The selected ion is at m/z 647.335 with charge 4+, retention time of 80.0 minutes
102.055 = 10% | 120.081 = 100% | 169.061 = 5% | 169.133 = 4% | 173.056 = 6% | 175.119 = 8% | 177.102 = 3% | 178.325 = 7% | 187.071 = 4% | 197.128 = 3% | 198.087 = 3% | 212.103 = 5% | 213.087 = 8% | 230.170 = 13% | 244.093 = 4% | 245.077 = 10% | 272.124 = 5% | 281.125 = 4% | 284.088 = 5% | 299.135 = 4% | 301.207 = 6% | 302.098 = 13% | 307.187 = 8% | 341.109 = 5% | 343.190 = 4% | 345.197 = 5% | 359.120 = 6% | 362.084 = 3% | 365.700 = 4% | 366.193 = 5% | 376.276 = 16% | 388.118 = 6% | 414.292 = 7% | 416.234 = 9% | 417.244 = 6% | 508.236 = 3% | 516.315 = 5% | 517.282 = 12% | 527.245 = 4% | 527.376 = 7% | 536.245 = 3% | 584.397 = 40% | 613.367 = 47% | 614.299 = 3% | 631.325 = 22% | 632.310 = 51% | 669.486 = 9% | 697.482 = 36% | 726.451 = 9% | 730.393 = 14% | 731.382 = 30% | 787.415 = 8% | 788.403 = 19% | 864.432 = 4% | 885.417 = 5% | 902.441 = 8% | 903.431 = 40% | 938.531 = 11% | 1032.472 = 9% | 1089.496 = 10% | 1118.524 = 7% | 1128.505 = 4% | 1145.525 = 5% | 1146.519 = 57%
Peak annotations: 175.12 is y_1; 417.24 is y_3; 516.32 is y_4; 613.37 is y_5; 307.19 is y_5^2; 726.45 is y_6; 938.53 is y_8; 301.21 is b_1; 414.29 is b_2; 527.38 is b_3; 584.40 is b_4; 697.48 is b_5; 669.49 is a_5; 281.13 is PNS-18 internal; 299.14 is PNS internal; 362.08 is C(+45.99)PD internal; 527.25 is PNSVE internal; 102.06 is E immonium; 230.17 is cleaved tag
Top candidate: (+229.16)-AILGLPNSVEEM(+15.99)C(+45.99)PDIPVLER (high, 99%)
PTMs: a TMT 6/10/11-plex tag on the N-terminus, oxidation on M12 and methylthio (MMTS) blocking on C13 | Chemical formula: C109[13C]4H189N26[15N]O35S3 | Matched intensity: 30% | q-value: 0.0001 | Protein's organism: Mus musculus | Residues whose order the peaks leave open: P6-C13, P14-D15, L19-E20

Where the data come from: The sample analysed here came from Mus musculus. Sample details: strain: C57BL/6J; material: quadriceps muscle; extract: TiO2 phosphopeptide enrichment (acetyl-lysine flow-through); sex: male; mixed groups: young, aged, aged + Corylin, pooled reference. enzyme=trypsin. Measured on Orbitrap Fusion Lumos.